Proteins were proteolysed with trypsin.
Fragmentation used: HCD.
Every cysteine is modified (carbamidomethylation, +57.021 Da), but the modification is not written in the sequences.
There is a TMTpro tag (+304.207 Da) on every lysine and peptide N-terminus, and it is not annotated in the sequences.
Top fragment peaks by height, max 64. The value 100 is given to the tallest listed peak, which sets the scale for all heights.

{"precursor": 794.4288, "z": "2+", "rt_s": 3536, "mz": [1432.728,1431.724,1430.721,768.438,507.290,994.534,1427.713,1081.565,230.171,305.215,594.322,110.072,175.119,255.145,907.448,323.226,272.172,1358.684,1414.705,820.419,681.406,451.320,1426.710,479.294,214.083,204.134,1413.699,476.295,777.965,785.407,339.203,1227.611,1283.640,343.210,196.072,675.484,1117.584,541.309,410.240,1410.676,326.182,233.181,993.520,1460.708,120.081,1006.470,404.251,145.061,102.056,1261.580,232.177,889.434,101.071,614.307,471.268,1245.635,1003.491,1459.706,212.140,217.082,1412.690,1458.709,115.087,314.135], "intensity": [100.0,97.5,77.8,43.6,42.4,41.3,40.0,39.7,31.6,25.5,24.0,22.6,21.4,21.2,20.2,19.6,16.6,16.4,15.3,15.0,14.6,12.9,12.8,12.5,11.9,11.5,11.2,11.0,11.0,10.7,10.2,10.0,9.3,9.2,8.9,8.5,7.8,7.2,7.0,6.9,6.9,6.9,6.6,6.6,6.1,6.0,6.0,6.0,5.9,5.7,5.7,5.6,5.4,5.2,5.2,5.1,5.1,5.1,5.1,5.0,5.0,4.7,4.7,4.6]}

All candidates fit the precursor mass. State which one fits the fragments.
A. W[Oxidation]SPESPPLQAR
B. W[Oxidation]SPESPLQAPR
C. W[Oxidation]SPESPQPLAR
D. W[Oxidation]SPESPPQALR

B, that is, W[Oxidation]SPESPLQAPR. The matched b and y ions number 9 for A, 14 for B, 9 for C and 9 for D.

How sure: probable, 90%
Assigned peaks: {"101.071": "imm(Q)", "102.056": "imm(E)", "175.119": "y1", "255.145": "y2-17", "272.172": "y2", "305.215": "cleaved tag", "314.135": "internal-SPE", "326.182": "y3-17", "339.203": "internal-PLQ", "343.210": "y3", "410.240": "internal-PLQA", "471.268": "y4", "479.294": "a1", "507.290": "b1", "594.322": "b2", "681.406": "y6", "768.438": "y7", "820.419": "b4", "889.434": "b5-18", "907.448": "b5", "994.534": "y9", "1081.565": "y10", "1117.584": "b7", "1245.635": "b8"}